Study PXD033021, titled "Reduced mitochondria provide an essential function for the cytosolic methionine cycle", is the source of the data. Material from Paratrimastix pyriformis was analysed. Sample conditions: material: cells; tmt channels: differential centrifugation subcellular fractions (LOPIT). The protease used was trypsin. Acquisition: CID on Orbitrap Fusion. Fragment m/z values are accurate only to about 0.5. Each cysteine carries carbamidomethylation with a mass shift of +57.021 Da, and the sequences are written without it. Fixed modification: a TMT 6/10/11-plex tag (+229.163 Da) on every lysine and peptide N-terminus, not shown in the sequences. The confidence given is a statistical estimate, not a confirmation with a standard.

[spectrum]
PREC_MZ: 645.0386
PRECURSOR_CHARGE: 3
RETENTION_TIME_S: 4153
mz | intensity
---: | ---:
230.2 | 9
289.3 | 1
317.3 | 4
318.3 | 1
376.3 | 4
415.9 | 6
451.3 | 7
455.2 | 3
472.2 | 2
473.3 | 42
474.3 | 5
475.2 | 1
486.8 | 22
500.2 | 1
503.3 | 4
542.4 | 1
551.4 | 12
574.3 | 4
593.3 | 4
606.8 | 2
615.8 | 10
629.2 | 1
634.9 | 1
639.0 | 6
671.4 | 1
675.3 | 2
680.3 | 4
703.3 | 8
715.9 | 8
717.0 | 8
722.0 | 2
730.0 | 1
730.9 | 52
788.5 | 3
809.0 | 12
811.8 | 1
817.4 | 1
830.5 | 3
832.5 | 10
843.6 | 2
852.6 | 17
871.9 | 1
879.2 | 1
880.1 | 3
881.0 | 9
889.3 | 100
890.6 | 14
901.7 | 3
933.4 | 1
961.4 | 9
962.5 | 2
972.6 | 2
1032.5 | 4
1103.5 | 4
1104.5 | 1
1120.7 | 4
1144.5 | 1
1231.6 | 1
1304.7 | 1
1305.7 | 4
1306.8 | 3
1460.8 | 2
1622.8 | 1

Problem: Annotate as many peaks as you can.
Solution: 730.9 b9++, 473.3 y2, 486.8 y5++, 551.4 y6++, 809.0 y10++, 615.8 y7++, 832.5 b5, 961.4 b6, 715.9 y9++, 703.3 b4, 451.3 y4++, 639.0 precursor-H2O+++, 415.9 y3++, 474.3 y2 M+1, 1103.5 b8, 1032.5 b7, 317.3 b1, 574.3 b3, 680.3 y8++, 503.3 b2, 376.3 y1, 901.7 y4, 830.5 y3, 455.2 y2-H2O, 962.5 b6 M+1, 1460.8 b9, 1104.5 b8 M+1

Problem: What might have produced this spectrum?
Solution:
#1 SWAEEEAAKPK (confidence 0.99)

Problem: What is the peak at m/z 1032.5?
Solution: The peak at m/z 1032.5 belongs to b7, i.e. the first 7 residues (SWAEEEA), charge 1+.